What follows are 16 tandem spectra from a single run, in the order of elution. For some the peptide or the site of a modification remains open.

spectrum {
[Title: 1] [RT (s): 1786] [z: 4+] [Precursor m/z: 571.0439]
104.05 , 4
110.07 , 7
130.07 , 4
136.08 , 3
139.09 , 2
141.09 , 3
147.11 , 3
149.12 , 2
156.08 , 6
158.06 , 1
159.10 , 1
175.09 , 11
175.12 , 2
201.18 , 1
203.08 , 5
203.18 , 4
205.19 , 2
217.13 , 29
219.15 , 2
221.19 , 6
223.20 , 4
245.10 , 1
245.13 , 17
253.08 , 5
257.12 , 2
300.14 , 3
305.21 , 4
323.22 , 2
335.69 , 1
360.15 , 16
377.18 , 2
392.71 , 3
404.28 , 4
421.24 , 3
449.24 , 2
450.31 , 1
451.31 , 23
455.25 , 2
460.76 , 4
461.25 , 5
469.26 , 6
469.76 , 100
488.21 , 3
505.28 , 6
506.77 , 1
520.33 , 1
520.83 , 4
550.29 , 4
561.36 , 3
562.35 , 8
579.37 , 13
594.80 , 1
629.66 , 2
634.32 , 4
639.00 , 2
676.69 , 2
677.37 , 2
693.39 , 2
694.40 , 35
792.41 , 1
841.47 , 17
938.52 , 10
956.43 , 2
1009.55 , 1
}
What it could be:
1. (itraq8)-VHENLN(deam)SIIDYQTHHR (confidence 30%)
2. (itraq8)-VHEN(deam)LNSIIDYQTHHR (confidence 5%)
3. none of these (confidence 65%)
Peak annotations (top candidate): y1 175.12 | y3 449.24 | y4 550.29 | y7 956.43 | b1 404.28 | b3^2+ 335.69 | b4^2+ 392.71 | b6^2+ 506.77 | imm(H) 110.07 | imm(Y) 136.08

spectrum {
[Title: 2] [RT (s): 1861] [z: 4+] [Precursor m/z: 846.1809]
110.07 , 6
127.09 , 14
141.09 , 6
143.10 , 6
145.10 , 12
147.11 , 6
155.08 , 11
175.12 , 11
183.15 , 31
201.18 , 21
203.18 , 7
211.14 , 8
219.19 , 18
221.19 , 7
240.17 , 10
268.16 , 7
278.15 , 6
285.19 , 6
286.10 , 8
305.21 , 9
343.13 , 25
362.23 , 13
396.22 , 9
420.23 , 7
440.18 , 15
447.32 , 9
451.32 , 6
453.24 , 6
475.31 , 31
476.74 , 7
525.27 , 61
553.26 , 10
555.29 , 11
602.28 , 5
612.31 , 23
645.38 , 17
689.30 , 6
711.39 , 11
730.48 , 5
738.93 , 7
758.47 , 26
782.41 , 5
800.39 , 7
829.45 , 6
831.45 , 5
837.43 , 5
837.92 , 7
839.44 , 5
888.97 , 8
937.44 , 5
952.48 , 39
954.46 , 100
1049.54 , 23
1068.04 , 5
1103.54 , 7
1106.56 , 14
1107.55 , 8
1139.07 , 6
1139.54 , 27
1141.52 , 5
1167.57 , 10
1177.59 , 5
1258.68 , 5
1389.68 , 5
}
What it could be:
1. (itraq8)-GLP(ox)GIP(ox)GK(itraq8)DGENGEDGAAGPP(ox)GAVGP(ox)P(ox)GPR (confidence 20%)
2. (itraq8)-GLP(ox)GIP(ox)GK(itraq8)DGENGEDGAAGPP(ox)GAVGPP(ox)GP(ox)R (confidence 20%)
3. none of these (confidence 60%)
Peak annotations (top candidate): y1 175.12 | y5 555.29 | y5^2+ 278.15 | y6 612.31 | y7 711.39 | y8 782.41 | y9 839.44 | y10 952.48 | y10^2+ 476.74 | y11 1049.54 | y11^2+ 525.27 | y12 1106.56 | y13 1177.59 | b1 362.23 | b2 475.31 | b4 645.38 | b5 758.47 | a2 447.32 | a5 730.48

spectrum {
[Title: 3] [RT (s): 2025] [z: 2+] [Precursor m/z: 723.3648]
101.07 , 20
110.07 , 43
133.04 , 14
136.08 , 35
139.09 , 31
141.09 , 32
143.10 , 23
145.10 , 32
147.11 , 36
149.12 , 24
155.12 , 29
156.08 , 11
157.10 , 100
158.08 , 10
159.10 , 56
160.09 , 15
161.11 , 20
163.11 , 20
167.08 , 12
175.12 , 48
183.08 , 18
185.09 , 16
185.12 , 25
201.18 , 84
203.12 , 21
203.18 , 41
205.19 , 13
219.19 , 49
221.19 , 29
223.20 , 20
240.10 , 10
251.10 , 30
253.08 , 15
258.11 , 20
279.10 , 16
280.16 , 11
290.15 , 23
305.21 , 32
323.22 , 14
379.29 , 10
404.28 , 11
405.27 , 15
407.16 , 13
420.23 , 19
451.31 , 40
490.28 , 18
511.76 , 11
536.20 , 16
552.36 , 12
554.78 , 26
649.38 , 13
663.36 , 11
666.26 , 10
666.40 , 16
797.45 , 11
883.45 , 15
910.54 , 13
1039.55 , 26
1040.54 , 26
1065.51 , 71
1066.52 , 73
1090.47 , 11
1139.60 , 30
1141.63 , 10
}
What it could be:
1. DYQELMNTK(itraq8) (confidence 90%)
Mods: an iTRAQ 8-plex tag on K9; Precursor mass error: -1.7 ppm; Matched intensity: 14%; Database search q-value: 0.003; From protein: Keratin, type II cytoskeletal 1 (KRT1, P04264)
Peak annotations: y1 451.31 | y2 552.36 | y3 666.40 | y4 797.45 | y5 910.54 | b2 279.10 | b3 407.16 | b4 536.20 | y3-17 649.38 | a2 251.10 | imm(Q) 101.07 | imm(Y) 136.08

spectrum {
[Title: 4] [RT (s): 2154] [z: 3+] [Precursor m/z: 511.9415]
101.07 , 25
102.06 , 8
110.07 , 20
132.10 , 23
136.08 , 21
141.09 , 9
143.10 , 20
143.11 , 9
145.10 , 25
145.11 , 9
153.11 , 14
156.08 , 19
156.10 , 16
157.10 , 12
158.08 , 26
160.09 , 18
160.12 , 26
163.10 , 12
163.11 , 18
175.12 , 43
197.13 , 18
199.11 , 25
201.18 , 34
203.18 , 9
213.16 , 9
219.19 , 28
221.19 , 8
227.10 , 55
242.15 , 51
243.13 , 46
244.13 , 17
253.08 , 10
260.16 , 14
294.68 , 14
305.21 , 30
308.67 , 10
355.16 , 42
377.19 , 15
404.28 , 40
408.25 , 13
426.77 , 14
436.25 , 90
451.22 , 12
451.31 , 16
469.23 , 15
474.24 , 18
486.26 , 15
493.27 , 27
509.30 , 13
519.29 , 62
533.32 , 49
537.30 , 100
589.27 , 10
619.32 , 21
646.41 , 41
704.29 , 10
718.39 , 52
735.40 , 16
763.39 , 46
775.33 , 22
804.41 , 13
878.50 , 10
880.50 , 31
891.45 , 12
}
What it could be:
1. (itraq8)-VEIIAN(deam)DQGNR (confidence 90%)
Mods: an iTRAQ 8-plex tag on the N-terminus and deamidation on N6; Precursor mass error: -4.9 ppm; Matched intensity: 19%; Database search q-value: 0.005
Peak annotations: y1 175.12 | y4 474.24 | y5 589.27 | y6 704.29 | y7 775.33 | b1 404.28 | b2 533.32 | b3 646.41 | imm(Q) 101.07 | imm(E) 102.06 | tag ion 305.21

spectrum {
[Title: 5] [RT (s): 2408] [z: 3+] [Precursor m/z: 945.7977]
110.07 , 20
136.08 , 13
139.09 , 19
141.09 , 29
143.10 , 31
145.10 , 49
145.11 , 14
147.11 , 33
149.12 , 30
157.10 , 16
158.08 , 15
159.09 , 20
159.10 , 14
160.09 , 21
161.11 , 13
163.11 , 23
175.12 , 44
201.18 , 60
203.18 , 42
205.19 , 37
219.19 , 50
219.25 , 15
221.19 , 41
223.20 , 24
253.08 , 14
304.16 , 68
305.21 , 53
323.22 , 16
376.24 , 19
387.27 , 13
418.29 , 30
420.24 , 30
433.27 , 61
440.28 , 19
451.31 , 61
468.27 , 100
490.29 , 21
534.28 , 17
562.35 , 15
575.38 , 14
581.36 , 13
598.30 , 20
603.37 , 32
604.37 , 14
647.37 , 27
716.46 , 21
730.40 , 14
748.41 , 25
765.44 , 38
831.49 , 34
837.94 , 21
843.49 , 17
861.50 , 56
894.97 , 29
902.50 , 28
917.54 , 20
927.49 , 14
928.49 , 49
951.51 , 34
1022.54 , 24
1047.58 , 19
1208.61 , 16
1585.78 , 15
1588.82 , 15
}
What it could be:
1. (itraq8)-DNLTLWTSDM(ox)QGEAGEGEQK(itraq8) with an M+2 precursor (confidence 95%)
Mods: an iTRAQ 8-plex tag on the N-terminus, oxidation on M10 and an iTRAQ 8-plex tag on K20; Matched intensity: 23%; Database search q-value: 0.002
Peak annotations: y1 451.31 | y4 765.44 | y6 951.51 | y7 1022.54 | y9 1208.61 | b1 420.24 | b2 534.28 | b3 647.37 | b4 748.41 | b5 861.50 | b6 1047.58 | y2-17 562.35 | b4-18 730.40 | b5-18 843.49 | imm(W) 159.09

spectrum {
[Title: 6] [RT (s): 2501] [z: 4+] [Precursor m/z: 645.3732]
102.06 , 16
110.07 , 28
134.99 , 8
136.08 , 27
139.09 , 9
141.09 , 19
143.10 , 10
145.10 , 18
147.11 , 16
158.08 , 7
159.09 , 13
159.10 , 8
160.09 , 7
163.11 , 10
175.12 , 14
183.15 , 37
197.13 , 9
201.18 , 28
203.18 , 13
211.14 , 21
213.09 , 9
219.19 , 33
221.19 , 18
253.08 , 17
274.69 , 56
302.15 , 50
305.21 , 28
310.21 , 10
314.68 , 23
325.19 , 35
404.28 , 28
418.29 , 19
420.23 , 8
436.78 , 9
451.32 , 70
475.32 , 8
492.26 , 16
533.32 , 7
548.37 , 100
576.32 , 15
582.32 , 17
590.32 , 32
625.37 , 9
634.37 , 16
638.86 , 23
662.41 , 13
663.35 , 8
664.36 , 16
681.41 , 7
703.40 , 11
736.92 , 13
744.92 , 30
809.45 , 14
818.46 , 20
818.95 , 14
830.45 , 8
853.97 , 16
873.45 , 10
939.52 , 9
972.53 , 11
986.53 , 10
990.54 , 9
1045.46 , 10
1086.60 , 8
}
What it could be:
1. (itraq8)-VAPEEH(ox)PVLLTEAPLNPK(itraq8) (confidence 50%)
2. (itraq8)-VAPEEHP(ox)VLLTEAPLNPK(itraq8) (confidence 15%)
3. (itraq8)-VAP(ox)EEHPVLLTEAPLNPK(itraq8) (confidence 5%)
4. none of these (confidence 30%)
Peak annotations (top candidate): y1 451.32 | y2 548.37 | y2^2+ 274.69 | y3 662.41 | y5^2+ 436.78 | y14^2+ 939.52 | b1 404.28 | b2 475.32 | b5 830.45 | b6^2+ 492.26 | b8^2+ 590.32 | b10^2+ 703.40 | b13^2+ 853.97 | b11-18^2+ 744.92 | b12-18^2+ 809.45 | int. PVL 310.21 | int. PLN 325.19 | imm(E) 102.06 | imm(H) 110.07

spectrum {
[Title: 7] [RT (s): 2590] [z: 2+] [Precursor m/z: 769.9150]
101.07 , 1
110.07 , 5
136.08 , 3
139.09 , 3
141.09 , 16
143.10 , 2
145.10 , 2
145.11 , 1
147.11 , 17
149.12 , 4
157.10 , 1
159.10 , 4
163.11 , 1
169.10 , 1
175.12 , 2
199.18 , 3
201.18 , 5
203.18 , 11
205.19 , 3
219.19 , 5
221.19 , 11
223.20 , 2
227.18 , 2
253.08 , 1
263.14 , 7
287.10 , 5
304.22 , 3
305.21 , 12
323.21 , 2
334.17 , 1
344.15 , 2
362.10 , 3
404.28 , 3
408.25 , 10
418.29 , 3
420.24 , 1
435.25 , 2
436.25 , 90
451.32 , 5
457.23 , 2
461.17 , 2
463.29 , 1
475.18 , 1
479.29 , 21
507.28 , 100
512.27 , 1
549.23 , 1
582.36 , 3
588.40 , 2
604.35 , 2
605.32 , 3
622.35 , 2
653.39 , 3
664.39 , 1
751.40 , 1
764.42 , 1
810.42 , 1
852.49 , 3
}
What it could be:
1. LIDDMVAQAMK(itraq8) (confidence 80%)
2. none of these (confidence 20%)
Peak annotations: y1 451.32 | y2 582.36 | y3 653.39 | y5 852.49 | b2 227.18 | b4 457.23 | y4-17 764.42 | a2 199.18 | imm(Q) 101.07

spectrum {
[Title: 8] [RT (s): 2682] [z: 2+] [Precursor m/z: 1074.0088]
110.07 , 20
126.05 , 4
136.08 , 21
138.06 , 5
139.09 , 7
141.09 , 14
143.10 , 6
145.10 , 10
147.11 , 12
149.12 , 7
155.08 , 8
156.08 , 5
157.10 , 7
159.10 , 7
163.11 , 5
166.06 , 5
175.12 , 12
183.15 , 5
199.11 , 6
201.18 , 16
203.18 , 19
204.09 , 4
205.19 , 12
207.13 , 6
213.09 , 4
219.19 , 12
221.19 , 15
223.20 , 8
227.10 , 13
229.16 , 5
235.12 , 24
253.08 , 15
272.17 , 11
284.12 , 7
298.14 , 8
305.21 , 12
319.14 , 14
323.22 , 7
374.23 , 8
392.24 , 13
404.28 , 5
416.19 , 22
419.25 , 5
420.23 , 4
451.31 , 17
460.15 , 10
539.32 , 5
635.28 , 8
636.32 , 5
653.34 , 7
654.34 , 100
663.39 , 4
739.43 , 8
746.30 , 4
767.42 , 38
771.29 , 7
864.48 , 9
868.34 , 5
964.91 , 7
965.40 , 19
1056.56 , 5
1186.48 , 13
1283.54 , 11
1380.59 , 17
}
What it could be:
1. (itraq8)-SFDIPPPPMDESNPHY (confidence 99%)
Mods: an iTRAQ 8-plex tag on the N-terminus; Precursor mass error: +2.2 ppm; Matched intensity: 42%; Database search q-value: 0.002; From protein: Phosphoglycerate mutase (C7M84_013057, A0A3R7LY50); Peptide ends: one end was not made by the enzyme
Peak annotations: y2 319.14 | y3 416.19 | y6 746.30 | y10 1186.48 | y11 1283.54 | y12 1380.59 | b1 392.24 | b2 539.32 | b3 654.34 | b4 767.42 | b5 864.48 | a4 739.43 | int. PPPPMD 635.28 | imm(H) 110.07 | imm(Y) 136.08

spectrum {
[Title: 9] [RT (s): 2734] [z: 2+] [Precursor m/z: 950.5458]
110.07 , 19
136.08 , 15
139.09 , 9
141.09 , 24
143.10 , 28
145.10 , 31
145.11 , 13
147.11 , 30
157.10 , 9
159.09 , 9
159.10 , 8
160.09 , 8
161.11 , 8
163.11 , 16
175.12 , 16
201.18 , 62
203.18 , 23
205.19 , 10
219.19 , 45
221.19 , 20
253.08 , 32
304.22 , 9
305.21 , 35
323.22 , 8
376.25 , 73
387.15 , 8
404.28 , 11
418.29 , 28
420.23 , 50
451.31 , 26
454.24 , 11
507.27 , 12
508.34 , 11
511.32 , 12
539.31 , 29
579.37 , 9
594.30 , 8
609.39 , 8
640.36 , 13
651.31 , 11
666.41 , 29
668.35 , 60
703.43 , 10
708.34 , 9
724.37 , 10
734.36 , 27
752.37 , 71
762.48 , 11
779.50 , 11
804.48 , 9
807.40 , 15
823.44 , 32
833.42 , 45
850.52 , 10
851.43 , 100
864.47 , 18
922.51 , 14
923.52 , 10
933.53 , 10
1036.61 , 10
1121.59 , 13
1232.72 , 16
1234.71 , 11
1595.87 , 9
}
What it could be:
1. (itraq8)-AYEPVWAIGTGK(itraq8) (confidence 99%)
Mods: an iTRAQ 8-plex tag on the N-terminus and an iTRAQ 8-plex tag on K12; Precursor mass error: +2.9 ppm; Matched intensity: 27%; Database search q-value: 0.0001; From protein: Triosephosphate isomerase (TIM, K0E682); Peptide ends: one end was not made by the enzyme
Peak annotations: y1 451.31 | y2 508.34 | y3 609.39 | y4 666.41 | y6 850.52 | y7 1036.61 | y9 1232.72 | b1 376.25 | b2 539.31 | b3 668.35 | b5 864.47 | b7 1121.59 | a2 511.32 | a3 640.36 | int. PVWA 454.24 | imm(Y) 136.08 | imm(W) 159.09

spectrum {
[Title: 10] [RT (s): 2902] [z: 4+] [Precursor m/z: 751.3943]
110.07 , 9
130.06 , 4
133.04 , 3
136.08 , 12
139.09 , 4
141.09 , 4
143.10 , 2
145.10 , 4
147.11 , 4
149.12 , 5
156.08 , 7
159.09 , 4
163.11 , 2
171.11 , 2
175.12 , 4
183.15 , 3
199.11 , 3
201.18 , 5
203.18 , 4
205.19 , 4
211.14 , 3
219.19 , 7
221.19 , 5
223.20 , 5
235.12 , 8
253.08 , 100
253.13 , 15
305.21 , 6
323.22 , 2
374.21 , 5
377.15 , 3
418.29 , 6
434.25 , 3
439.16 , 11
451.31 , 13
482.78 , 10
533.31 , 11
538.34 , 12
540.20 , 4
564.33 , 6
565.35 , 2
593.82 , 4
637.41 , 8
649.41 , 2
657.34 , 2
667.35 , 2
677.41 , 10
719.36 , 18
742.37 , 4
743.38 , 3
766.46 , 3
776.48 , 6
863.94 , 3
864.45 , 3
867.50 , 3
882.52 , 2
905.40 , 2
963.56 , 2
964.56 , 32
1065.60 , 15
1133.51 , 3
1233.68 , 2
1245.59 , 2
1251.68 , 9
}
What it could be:
1. (itraq8)-TTGIVLDSGDGVSHTVPIYEGYALPH (confidence 60%)
2. none of these (confidence 40%)
Peak annotations: y1 156.08 | y6 657.34 | b3 564.33 | b4 677.41 | b5 776.48 | y2-18 235.12 | b15-18^2+ 863.94 | imm(H) 110.07 | imm(Y) 136.08 | b15-18^2+ isotope 864.45

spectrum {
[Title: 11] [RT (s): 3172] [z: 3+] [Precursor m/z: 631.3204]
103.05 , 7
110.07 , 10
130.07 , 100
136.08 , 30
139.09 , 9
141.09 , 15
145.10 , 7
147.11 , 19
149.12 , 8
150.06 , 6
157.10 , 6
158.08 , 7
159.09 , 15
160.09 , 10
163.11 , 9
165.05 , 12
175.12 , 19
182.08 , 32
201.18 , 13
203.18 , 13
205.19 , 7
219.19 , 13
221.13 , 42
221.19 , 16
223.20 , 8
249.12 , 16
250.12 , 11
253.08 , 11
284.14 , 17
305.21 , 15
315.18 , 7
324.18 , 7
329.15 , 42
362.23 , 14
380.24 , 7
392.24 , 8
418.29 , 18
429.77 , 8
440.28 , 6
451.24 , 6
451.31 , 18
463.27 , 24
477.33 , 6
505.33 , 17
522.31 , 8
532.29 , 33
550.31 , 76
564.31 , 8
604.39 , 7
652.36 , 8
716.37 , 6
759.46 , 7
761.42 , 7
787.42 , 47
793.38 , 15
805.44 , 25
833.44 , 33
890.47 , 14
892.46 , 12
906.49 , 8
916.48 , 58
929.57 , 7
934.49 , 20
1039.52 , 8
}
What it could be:
1. (itraq8)-SIM(ox)NSFVNDIFER (confidence 90%)
Mods: an iTRAQ 8-plex tag on the N-terminus and oxidation on M3; Precursor mass error: -3.1 ppm; Matched intensity: 10%; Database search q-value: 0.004; Peptide ends: one end was not made by the enzyme
Peak annotations: y1 175.12 | y3 451.24 | y4 564.31 | y6 793.38 | y7 892.46 | y8 1039.52 | b1 392.24 | b2 505.33 | b3 652.36 | a2 477.33

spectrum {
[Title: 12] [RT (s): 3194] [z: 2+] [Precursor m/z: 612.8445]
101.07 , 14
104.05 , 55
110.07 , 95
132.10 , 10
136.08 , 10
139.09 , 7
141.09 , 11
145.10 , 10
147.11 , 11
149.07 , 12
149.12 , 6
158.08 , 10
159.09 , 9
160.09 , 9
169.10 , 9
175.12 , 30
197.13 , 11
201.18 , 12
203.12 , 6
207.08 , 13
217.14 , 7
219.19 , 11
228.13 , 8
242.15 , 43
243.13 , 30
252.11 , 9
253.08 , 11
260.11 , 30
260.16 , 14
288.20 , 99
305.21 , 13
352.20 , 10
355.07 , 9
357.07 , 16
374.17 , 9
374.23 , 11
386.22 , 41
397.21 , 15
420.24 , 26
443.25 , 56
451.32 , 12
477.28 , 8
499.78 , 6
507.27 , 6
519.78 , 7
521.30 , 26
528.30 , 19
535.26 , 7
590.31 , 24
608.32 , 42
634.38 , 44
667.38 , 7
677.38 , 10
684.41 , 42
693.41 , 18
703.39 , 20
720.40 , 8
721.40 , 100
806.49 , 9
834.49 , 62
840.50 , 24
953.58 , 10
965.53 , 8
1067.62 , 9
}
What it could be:
1. (itraq8)-DSTLIMQL (confidence 99%)
Mods: an iTRAQ 8-plex tag on the N-terminus; Precursor mass error: +0.5 ppm; Matched intensity: 36%; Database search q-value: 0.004; Peptide ends: one end was not made by the enzyme
Peak annotations: y1 132.10 | y2 260.16 | b1 420.24 | b2 507.27 | b3 608.32 | b4 721.40 | b5 834.49 | b6 965.53 | y2-18 242.15 | y2-17 243.13 | y3-17 374.17 | b3-18 590.31 | b4-18 703.39 | a4 693.41 | a5 806.49 | imm(Q) 101.07 | imm(M) 104.05

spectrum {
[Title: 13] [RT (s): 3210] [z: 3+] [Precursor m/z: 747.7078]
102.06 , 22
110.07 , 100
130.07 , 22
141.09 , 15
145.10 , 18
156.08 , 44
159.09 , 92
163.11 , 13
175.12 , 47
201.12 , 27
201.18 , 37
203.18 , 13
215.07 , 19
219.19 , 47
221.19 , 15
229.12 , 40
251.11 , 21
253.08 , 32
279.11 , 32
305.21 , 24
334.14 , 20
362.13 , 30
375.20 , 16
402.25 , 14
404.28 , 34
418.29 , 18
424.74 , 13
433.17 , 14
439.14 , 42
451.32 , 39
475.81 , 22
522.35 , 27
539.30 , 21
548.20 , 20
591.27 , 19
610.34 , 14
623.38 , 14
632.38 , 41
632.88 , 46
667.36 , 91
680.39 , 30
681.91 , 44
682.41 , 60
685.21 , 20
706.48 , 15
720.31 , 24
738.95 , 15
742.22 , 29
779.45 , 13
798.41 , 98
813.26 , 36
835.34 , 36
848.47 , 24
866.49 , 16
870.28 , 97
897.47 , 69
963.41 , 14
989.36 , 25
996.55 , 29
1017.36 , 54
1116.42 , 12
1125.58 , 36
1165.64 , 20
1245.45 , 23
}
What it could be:
1. (itraq8)-VFEVSLADLQN(deam)ETDAER (confidence 90%)
Mods: an iTRAQ 8-plex tag on the N-terminus and deamidation on N11; Precursor mass error: -4.4 ppm; Matched intensity: 15%; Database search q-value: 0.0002; From protein: Small ribosomal subunit protein eS1 (C7M84_002597, A0A3R7MJX1)
Peak annotations: y1 175.12 | y3 375.20 | y5 591.27 | y6 720.31 | y7 835.34 | y8 963.41 | b1 404.28 | b3 680.39 | b4 779.45 | b5 866.49 | b8 1165.64 | b5-18 848.47 | imm(E) 102.06

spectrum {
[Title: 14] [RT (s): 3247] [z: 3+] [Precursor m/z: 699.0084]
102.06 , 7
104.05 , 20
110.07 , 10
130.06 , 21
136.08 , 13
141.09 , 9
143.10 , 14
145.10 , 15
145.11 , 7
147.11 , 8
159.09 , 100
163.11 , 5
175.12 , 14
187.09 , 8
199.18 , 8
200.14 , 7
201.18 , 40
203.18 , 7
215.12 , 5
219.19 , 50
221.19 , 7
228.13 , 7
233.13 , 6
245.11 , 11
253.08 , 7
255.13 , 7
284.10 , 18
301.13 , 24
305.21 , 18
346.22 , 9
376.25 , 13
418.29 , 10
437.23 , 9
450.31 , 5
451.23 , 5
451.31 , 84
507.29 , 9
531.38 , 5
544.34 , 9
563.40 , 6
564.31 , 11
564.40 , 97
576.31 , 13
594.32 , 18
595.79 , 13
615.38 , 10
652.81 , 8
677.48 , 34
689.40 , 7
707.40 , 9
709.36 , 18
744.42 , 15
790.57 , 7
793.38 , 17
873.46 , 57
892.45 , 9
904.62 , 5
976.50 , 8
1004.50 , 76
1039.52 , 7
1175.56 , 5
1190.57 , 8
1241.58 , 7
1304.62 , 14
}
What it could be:
1. (itraq8)-AMSIM(ox)N(deam)SFVNDIFER (confidence 90%)
Mods: an iTRAQ 8-plex tag on the N-terminus, oxidation on M5 and deamidation on N6; Precursor mass error: -1.7 ppm; Matched intensity: 15%
Peak annotations: y1 175.12 | y3 451.23 | y4 564.31 | y6 793.38 | y7 892.45 | y8 1039.52 | y10 1241.58 | b1 376.25 | b2 507.29 | b3 594.32 | b4 707.40 | b3-18 576.31 | b4-18 689.40 | imm(E) 102.06 | imm(M) 104.05

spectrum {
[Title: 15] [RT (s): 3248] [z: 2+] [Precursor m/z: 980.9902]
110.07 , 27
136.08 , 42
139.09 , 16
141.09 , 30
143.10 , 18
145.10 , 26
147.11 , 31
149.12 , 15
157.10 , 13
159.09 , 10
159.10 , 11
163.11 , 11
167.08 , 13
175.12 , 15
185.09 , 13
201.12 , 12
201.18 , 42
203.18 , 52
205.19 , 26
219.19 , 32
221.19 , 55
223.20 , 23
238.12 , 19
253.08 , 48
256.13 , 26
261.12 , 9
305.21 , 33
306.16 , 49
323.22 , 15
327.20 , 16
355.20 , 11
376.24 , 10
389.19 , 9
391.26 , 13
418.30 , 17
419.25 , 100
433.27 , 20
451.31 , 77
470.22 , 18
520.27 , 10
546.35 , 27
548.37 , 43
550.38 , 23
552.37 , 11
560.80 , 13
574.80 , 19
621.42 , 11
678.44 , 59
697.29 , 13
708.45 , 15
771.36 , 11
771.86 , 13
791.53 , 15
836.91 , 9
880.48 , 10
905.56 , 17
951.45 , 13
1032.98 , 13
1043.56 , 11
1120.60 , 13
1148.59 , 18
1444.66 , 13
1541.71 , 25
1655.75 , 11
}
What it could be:
1. (itraq8)-NPPGFAFVEFEDMR with an M+1 precursor (confidence 55%)
2. none of these (confidence 45%)
Peak annotations: y1 175.12 | y2 306.16 | y5 697.29 | y12 1444.66 | y13 1541.71 | y13^2+ 771.36 | b1 419.25 | a1 391.26 | y13^2+ isotope 771.86

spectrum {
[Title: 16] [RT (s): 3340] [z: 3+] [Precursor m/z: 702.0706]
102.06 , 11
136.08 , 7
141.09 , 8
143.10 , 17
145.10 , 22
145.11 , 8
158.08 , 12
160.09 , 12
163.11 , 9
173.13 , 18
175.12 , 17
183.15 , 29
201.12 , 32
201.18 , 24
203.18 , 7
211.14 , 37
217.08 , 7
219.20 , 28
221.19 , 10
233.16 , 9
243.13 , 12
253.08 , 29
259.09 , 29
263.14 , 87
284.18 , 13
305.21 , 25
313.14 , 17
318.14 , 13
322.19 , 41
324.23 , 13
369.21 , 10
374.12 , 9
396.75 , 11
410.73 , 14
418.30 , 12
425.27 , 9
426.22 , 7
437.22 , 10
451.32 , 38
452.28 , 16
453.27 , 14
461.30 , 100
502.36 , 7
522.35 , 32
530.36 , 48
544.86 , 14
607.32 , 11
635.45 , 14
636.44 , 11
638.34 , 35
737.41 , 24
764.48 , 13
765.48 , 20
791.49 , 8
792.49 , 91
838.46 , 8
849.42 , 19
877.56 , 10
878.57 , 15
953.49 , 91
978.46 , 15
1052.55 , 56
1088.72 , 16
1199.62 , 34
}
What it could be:
1. (itraq8)-FGEVTDVFIPK(itraq8)PF (confidence 99%)
Mods: an iTRAQ 8-plex tag on the N-terminus and an iTRAQ 8-plex tag on K11; Precursor mass error: +1.6 ppm; Matched intensity: 32%; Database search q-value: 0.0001; Peptide ends: one end was not made by the enzyme
Peak annotations: y2 263.14 | y4 792.49 | y4^2+ 396.75 | b1 452.28 | b3 638.34 | b4 737.41 | b5 838.46 | b6 953.49 | b7 1052.55 | b8 1199.62 | imm(E) 102.06

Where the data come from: organism=Penaeus vannamei. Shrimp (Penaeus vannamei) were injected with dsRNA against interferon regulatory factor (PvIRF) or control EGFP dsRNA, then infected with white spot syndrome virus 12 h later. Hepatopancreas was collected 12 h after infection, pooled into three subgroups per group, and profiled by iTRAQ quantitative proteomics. Experimental condition: material: hepatopancreas; treatment: white spot syndrome virus infection; time: 12 h post infection. Cleavage enzyme: trypsin. Recorded on Q Exactive HF.